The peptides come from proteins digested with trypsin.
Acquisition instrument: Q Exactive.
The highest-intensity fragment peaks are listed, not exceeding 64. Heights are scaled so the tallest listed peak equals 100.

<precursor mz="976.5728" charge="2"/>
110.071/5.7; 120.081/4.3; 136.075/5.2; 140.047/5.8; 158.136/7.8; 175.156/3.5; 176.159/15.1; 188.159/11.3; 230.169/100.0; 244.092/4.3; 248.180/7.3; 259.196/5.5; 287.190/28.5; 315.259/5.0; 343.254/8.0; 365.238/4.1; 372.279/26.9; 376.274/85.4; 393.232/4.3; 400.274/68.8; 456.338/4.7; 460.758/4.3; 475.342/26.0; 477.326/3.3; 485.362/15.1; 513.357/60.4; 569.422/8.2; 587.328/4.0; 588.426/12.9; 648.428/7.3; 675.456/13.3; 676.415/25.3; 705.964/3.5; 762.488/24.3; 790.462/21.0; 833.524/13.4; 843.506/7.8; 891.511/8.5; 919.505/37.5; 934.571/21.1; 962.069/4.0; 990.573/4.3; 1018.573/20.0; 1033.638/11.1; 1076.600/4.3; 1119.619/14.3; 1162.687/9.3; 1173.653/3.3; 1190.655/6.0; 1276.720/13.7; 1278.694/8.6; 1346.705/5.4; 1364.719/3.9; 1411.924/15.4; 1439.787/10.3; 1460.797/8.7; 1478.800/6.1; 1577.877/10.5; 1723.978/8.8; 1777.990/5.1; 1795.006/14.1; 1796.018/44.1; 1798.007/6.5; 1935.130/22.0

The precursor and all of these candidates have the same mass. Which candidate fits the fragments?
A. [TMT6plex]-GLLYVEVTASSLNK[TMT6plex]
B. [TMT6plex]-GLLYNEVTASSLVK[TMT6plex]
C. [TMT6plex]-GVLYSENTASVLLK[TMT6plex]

Answer: B ([TMT6plex]-GLLYNEVTASSLVK[TMT6plex]). b and y ions matched to peaks: 7 for A, 21 for B and 2 for C.

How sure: near certain
Fragment assignments:
136.075	immonium Y
230.169	cleaved tag
244.092	int(NE)
259.196	a1
287.190	b1
372.279	a2
376.274	y1
400.274	b2
475.342	y2
485.362	a3
513.357	b3
588.426	y3
648.428	a4
675.456	y4
676.415	b4
762.488	y5
790.462	b5
833.524	y6
891.511	a6
919.505	b6
934.571	y7
990.573	a7
1018.573	b7
1033.638	y8
1119.619	b8
1162.687	y9
1190.655	b9
1276.720	y10
1346.705	b11-H2O
1364.719	b11
1439.787	y11